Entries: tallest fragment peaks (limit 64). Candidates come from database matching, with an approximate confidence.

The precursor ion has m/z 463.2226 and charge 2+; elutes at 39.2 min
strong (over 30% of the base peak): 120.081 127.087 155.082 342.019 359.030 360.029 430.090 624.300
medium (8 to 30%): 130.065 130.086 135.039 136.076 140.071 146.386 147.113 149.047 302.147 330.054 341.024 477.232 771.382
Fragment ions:
147.113,y1 +K
477.232,y5
624.300,y6 +F
771.382,y7 +F
155.082,b2 +GP
302.147,b3 +F
130.086,y1-17
127.087,a2
120.081,imm(F)
Match: GPFFGGSEK (prob. 0.99)
Modified residues: none
Elemental formula: C43H60N10O13
Calculated mass: 924.4341 Da
Explained intensity: 39%
Bonds covered: 4 of 8
Precursor neutral mass: 924.431 Da

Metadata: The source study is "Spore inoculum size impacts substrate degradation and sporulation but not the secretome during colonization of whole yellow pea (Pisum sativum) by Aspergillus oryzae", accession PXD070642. The study covers Lathyrus oleraceus and Aspergillus oryzae RIB40. Digested with trypsin. Note that the instrument was Orbitrap Exploris 480.